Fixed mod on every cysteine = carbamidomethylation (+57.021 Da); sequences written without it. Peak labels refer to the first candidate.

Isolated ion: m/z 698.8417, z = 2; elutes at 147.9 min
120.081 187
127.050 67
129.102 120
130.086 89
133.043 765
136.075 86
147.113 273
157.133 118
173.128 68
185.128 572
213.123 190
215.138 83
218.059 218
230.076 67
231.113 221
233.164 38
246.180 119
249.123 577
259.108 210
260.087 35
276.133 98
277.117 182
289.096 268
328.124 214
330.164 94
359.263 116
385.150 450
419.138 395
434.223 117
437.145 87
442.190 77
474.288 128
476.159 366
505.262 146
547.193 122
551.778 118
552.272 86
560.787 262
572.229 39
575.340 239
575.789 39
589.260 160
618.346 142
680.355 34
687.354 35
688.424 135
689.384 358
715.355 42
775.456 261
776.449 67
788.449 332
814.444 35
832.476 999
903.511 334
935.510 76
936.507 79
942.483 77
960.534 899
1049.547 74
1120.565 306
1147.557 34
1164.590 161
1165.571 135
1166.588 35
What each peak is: 147.113: y1+ +K, 246.180: y2+ +V, 359.263: y3+ +L, 474.288: y4+ +D, 575.340: y5+ +T, 688.424: y6+ +I, 775.456: y7+ +S, 832.476: y8+ +G, 903.511: y9+ +A, 960.534: y10+ +G, 1120.565: y11+ +C, 560.787: y11++, 277.117: b2+ +EF, 437.145: b3+ +C, 129.102: y1-H2O+, 130.086: y1-NH3+, 551.778: y11-H2O++, 552.272: y11-NH3++, 259.108: b2-H2O+, 419.138: b3-H2O+, 476.159: b4-H2O+, 547.193: b5-H2O+, 249.123: a2+, 215.138: internal-IT, 218.059: internal-CG, 289.096: internal-CGA, 330.164: internal-ITD, 120.081: imm F, 133.043: imm C(cam)
Shortlist: {"EFCGAGSITDLVK": "confident, 99%"}
Molecular formula: C60H97N15O21S
Theoretical neutral mass: 1395.6704 Da
Mass error: -1.1 ppm
Protein's organism: Homo sapiens

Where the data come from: Organism: Homo sapiens. Sample details: material: colorectal tissue, microdissected cells (FFPE); clinical group: cancer. Fragmentation by HCD.